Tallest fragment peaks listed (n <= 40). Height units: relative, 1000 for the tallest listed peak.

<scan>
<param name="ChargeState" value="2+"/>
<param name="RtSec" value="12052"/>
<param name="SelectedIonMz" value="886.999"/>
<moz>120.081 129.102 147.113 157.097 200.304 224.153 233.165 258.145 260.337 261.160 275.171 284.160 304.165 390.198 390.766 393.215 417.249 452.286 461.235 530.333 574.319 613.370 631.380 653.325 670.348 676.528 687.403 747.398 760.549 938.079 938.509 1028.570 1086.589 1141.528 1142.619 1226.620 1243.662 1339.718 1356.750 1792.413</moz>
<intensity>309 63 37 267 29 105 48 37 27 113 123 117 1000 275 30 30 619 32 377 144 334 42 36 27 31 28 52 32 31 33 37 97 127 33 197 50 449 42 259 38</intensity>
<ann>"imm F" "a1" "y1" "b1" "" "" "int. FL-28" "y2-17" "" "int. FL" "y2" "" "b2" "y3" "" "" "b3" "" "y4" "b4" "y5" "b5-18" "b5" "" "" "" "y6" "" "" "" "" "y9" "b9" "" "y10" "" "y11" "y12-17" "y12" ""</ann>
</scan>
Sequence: (carb)-IFLLTNNNLLLADQK
Reliability: 0.99
Modified residues: carbamylation on the N-terminus
Monoisotopic mass: 1771.9832 Da
From protein: Unconventional myosin-Ib (MYO1B, O43795)
Location: 1007-1021
Organism: Homo sapiens
Neutral mass: 1771.983 Da
Order not fixed by the main ion series: N7-L9

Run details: The sample is from Homo sapiens. Conditions of this sample: material: cells; strain: 143B.TK- and its rho0 derivative (mixed); method: SILAC labelling, Q Exactive; silac mix: rho0 cells versus parental 143B.TK- cells. Enzyme: trypsin. The peptide ions were fragmented by HCD.